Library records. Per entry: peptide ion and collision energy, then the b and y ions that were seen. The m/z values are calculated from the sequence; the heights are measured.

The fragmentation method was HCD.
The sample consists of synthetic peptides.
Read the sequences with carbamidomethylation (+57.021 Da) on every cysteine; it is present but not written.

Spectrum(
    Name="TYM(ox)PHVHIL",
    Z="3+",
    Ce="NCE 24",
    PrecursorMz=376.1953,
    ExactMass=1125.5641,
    peakList=[
    (132.1019, 209, "y1"),
    (245.1860, 136, "y2"),
    (265.1183, 84, "b2"),
    (309.6897, 135, "y5^2"),
    (358.2161, 253, "y6^2"),
    (382.2449, 101, "y3"),
    (412.1537, 23, "b3"),
    (431.7338, 529, "y7^2"),
    (441.7000, 324, "b7^2"),
    (498.2420, 78, "b8^2"),
    (513.2655, 999, "y8^2"),
    (618.3722, 79, "y5"),
    (715.4250, 715, "y6"),
    (745.3338, 31, "b6"),
    (882.3927, 89, "b7")
]
)

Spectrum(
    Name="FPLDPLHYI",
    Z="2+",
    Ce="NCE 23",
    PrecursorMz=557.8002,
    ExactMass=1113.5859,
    peakList=[
    (132.1019, 76, "y1"),
    (245.1284, 194, "b2"),
    (295.1652, 154, "y2"),
    (410.7213, 270, "b7^2"),
    (432.2242, 72, "y3"),
    (473.2395, 171, "b4"),
    (484.2660, 999, "y8^2"),
    (492.2529, 353, "b8^2"),
    (642.3610, 281, "y5"),
    (757.3879, 233, "y6"),
    (820.4352, 242, "b7"),
    (870.4720, 255, "y7"),
    (967.5247, 144, "y8")
]
)

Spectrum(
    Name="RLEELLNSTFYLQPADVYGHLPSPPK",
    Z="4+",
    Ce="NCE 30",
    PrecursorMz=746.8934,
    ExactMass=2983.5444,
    peakList=[
    (147.1128, 41, "y1"),
    (171.1128, 30, "y3^2"),
    (244.1656, 91, "y2"),
    (341.2183, 340, "y3"),
    (377.7265, 34, "b6^2"),
    (434.7480, 48, "b7^2"),
    (478.2640, 39, "b8^2"),
    (498.2691, 37, "y9^2"),
    (525.3031, 232, "y5"),
    (528.2776, 155, "b4"),
    (547.8033, 37, "y10^2"),
    (602.3220, 42, "b10^2"),
    (605.3168, 103, "y11^2"),
    (638.3872, 48, "y6"),
    (640.8353, 35, "y12^2"),
    (641.3617, 593, "b5"),
    (689.3617, 999, "y13^2"),
    (744.3759, 412, "y20^3"),
    (753.3910, 180, "y14^2"),
    (754.4457, 534, "b6"),
    (809.9330, 231, "y15^2"),
    (832.4676, 180, "y8"),
    (868.4887, 432, "b7"),
    (891.4647, 292, "y16^2"),
    (955.5208, 166, "b8"),
    (964.9989, 104, "y17^2"),
    (995.5176, 235, "b17^2"),
    (995.5309, 235, "y9"),
    (1015.5227, 56, "y18^2"),
    (1056.5684, 236, "b9"),
    (1059.0387, 131, "y19^2"),
    (1203.6368, 268, "b10"),
    (1209.6262, 58, "y11"),
    (1366.7002, 58, "b11"),
    (1377.7162, 453, "y13")
]
)

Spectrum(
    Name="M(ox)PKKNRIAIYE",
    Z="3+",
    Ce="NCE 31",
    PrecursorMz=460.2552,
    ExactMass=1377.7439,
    peakList=[
    (148.0604, 575, "y1"),
    (245.0954, 24, "b2"),
    (311.1237, 222, "y2"),
    (373.1904, 10, "b3"),
    (386.2184, 33, "b6^2"),
    (442.7604, 28, "b7^2"),
    (478.2789, 524, "b8^2"),
    (501.2854, 5, "b4"),
    (534.8210, 999, "b9^2"),
    (567.8351, 3, "y9^2"),
    (616.3526, 287, "b10^2"),
    (616.3615, 287, "y10^2"),
    (955.5506, 21, "b8"),
    (1068.6346, 21, "b9")
]
)

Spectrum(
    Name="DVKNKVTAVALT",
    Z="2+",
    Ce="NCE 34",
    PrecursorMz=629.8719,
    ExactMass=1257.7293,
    peakList=[
    (120.0655, 474, "y1"),
    (215.1026, 686, "b2"),
    (233.1496, 999, "y2"),
    (304.1867, 63, "y3"),
    (342.7056, 48, "b6^2"),
    (343.1976, 307, "b3"),
    (393.2294, 39, "b7^2"),
    (403.2551, 28, "y4"),
    (428.7480, 335, "b8^2"),
    (457.2405, 183, "b4"),
    (478.2822, 287, "b9^2"),
    (513.8007, 500, "b10^2"),
    (522.8242, 44, "y10^2"),
    (570.3428, 165, "b11^2"),
    (572.3585, 34, "y11^2"),
    (585.3355, 279, "b5"),
    (684.4039, 442, "b6"),
    (785.4516, 130, "b7"),
    (856.4887, 320, "b8"),
    (916.5462, 29, "y9"),
    (955.5571, 283, "b9"),
    (1026.5942, 542, "b10"),
    (1044.6411, 41, "y10"),
    (1139.6783, 33, "b11")
]
)

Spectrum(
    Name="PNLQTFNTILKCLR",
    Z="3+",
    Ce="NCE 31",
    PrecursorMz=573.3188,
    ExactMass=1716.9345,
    peakList=[
    (175.1190, 93, "y1"),
    (212.1030, 739, "b2"),
    (288.2030, 53, "y2"),
    (288.6679, 48, "y4^2"),
    (325.1870, 324, "b3"),
    (345.2100, 82, "y5^2"),
    (401.7520, 61, "y6^2"),
    (448.2337, 261, "y3"),
    (452.2758, 57, "y7^2"),
    (453.2456, 115, "b4"),
    (509.2973, 104, "y8^2"),
    (554.2933, 51, "b5"),
    (576.3286, 417, "y4"),
    (582.8315, 194, "y9^2"),
    (633.3553, 504, "y10^2"),
    (689.4127, 999, "y5"),
    (697.3846, 301, "y11^2"),
    (701.3617, 55, "b6"),
    (753.9267, 440, "y12^2"),
    (802.4968, 261, "y6"),
    (810.9481, 393, "y13^2"),
    (815.4046, 50, "b7"),
    (903.5444, 179, "y7"),
    (916.4523, 66, "b8"),
    (1017.5873, 247, "y8"),
    (1164.6558, 128, "y9"),
    (1265.7035, 176, "y10"),
    (1393.7621, 23, "y11")
]
)

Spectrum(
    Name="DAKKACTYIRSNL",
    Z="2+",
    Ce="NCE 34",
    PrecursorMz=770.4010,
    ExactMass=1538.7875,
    peakList=[
    (187.0713, 68, "b2"),
    (246.1448, 45, "y2"),
    (315.1663, 75, "b3"),
    (443.2613, 111, "b4"),
    (514.2984, 161, "b5"),
    (604.3162, 55, "b10^2"),
    (613.3215, 216, "y10^2"),
    (677.3690, 165, "y11^2"),
    (712.8876, 110, "y12^2"),
    (765.4254, 119, "y6"),
    (866.4730, 228, "y7"),
    (1026.5037, 586, "y8"),
    (1097.5408, 999, "y9"),
    (1225.6357, 454, "y10")
]
)

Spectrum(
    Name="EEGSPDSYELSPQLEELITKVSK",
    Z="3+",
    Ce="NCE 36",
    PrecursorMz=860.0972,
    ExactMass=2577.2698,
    peakList=[
    (147.1128, 196, "y1"),
    (231.1577, 54, "y4^2"),
    (234.1448, 669, "y2"),
    (259.0925, 647, "b2"),
    (316.1139, 166, "b3"),
    (333.2133, 466, "y3"),
    (403.1460, 118, "b4"),
    (461.3082, 385, "y4"),
    (562.3559, 898, "y5"),
    (644.3796, 64, "y11^2"),
    (675.4399, 613, "y6"),
    (692.9059, 794, "y12^2"),
    (736.4219, 240, "y13^2"),
    (788.5240, 379, "y7"),
    (865.3210, 61, "b8"),
    (917.5666, 472, "y8"),
    (982.5330, 73, "y17^2"),
    (994.3636, 105, "b9"),
    (1046.6093, 555, "y9"),
    (1088.5729, 115, "y19^2"),
    (1159.6932, 527, "y10"),
    (1287.7518, 80, "y11"),
    (1384.8046, 999, "y12"),
    (1471.8367, 381, "y13"),
    (1584.9207, 127, "y14"),
    (1713.9633, 89, "y15")
]
)

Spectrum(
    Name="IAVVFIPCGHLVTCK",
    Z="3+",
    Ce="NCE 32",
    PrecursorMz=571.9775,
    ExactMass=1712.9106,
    peakList=[
    (147.1128, 33, "y1"),
    (185.1284, 497, "b2"),
    (284.1969, 215, "b3"),
    (307.1435, 32, "y2"),
    (379.2049, 5, "y6^2"),
    (383.2653, 26, "b4"),
    (408.1911, 72, "y3"),
    (487.7310, 35, "y8^2"),
    (507.2596, 31, "y4"),
    (530.3337, 21, "b5"),
    (536.2573, 999, "y9^2"),
    (592.7994, 133, "y10^2"),
    (604.3364, 6, "b11^2"),
    (620.3436, 24, "y5"),
    (666.3336, 72, "y11^2"),
    (715.8678, 63, "y12^2"),
    (757.4025, 19, "y6"),
    (765.4020, 35, "y13^2"),
    (800.9205, 18, "y14^2"),
    (814.4240, 43, "y7"),
    (974.4547, 27, "y8"),
    (1071.5074, 410, "y9"),
    (1184.5914, 20, "y10"),
    (1331.6599, 15, "y11")
]
)

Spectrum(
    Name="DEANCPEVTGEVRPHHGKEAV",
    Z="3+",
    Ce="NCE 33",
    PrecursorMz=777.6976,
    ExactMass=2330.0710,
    peakList=[
    (245.0768, 698, "b2"),
    (316.1139, 175, "b3"),
    (430.1569, 167, "b4"),
    (446.2609, 48, "y4"),
    (503.2824, 113, "y5"),
    (590.1875, 157, "b5"),
    (640.3413, 104, "y6"),
    (658.3469, 106, "y12^2"),
    (708.8707, 263, "y13^2"),
    (758.4050, 169, "y14^2"),
    (777.4002, 475, "y7"),
    (822.9263, 85, "y15^2"),
    (871.4526, 999, "y16^2"),
    (874.4530, 62, "y8"),
    (951.4680, 221, "y17^2"),
    (1008.4894, 125, "y18^2"),
    (1044.0079, 88, "y19^2"),
    (1315.6865, 62, "y12"),
    (1416.7343, 75, "y13")
]
)